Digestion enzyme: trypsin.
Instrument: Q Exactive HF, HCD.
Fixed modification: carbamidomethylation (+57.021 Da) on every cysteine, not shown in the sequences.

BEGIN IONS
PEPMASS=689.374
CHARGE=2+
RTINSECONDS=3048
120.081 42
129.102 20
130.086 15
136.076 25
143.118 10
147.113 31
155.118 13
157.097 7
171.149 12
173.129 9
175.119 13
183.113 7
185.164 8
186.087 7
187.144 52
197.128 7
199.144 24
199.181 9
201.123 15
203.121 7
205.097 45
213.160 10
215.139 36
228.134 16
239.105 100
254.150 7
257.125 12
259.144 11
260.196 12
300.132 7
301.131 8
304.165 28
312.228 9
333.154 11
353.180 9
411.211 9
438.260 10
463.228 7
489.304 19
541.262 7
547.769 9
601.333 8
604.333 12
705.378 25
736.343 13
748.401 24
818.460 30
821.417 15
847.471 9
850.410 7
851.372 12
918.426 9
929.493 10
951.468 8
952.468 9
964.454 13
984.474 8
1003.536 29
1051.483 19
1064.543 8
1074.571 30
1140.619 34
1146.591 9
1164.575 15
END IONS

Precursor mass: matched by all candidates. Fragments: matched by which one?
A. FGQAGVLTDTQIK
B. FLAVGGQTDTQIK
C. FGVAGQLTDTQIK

C: FGVAGQLTDTQIK.

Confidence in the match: almost certain, 99%
Explained peaks:
* 120.081 = Imm-F
* 129.102 = y1-H2O
* 130.086 = y1-NH3
* 147.113 = y1
* 205.097 = b2
* 228.134 = int. GVA
* 257.125 = int. AGQ
* 260.196 = y2
* 304.165 = b3
* 489.304 = y4
* 604.333 = y5
* 705.378 = y6
* 818.460 = y7
* 929.493 = y8-NH3
* 1003.536 = y9
* 1074.571 = y10